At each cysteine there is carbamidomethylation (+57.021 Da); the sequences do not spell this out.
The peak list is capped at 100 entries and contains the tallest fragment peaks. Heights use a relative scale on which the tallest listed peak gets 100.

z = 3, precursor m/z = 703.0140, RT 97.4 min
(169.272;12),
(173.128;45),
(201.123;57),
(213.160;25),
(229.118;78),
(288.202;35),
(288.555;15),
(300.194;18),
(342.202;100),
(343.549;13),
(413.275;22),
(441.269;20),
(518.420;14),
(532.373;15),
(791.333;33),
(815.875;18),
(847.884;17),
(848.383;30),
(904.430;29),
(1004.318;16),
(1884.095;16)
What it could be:
- SIVILGDKDKEDM[Oxidation]DEDLR [90%]
PTMs: oxidation on M13 | Elemental formula: C87H147N23O35S | Share of listed intensity explained: 62% | Cleavages seen: 5 of 17 | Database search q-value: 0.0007 | Precursor neutral mass: 2106.020 Da
Peak annotations: y_2 288.202; y_13++ 791.333; y_14++ 847.884; y_15++ 904.430; b_2 201.123; b_3 300.194; b_4 413.275; a_2 173.128; IV internal 213.160; DL internal 229.118; y_14++ isotope 848.383

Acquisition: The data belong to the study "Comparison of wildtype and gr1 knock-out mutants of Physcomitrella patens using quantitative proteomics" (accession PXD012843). The sample was taken from Physcomitrium patens. Sample conditions: material: protonema; treatment: high light; time: 1 h; mixed genotypes: wild type background (plastid roGFP2 sensor line) and gr1 knockout. Enzyme: trypsin. The instrument in this experiment was Q Exactive; ions were fragmented by HCD.